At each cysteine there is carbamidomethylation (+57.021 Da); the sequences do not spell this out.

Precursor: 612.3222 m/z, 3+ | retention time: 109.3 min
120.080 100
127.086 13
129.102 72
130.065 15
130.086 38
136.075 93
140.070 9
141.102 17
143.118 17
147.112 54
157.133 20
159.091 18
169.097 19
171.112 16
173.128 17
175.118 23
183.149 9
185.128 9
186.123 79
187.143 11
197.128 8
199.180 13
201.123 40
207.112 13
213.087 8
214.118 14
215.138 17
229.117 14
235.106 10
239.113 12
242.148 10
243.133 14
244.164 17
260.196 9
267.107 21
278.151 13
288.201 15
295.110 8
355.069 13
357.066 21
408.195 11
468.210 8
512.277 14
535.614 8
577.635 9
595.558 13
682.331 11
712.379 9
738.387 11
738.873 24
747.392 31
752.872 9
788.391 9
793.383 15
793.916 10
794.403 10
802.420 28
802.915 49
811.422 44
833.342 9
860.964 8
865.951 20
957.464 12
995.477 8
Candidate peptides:
- NVQALEIELQSQLALK, carrying a calcium ion in place of two protons (+37.947 Da) at an undetermined site (0.30)
Neutral mass: 1833.945 Da
Annotation: 186.123 a2, 129.102 y1-H2O, 147.112 y1, 802.915 y14-NH3^2, 811.422 y14^2, 130.086 y1-NH3, 747.392 y13^2, 802.420 y14-H2O^2, 214.118 b2, 738.387 y13-H2O^2, 260.196 y2, 860.964 y15^2

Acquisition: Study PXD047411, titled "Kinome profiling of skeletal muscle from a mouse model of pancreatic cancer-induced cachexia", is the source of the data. This one is from Mus musculus. Experimental condition: strain: C57BL/6J; material: quadriceps muscle; extract: multiplexed kinase inhibitor bead enrichment. The proteins were cleaved with trypsin. Spectra were acquired by HCD fragmentation; the instrument was Q Exactive HF.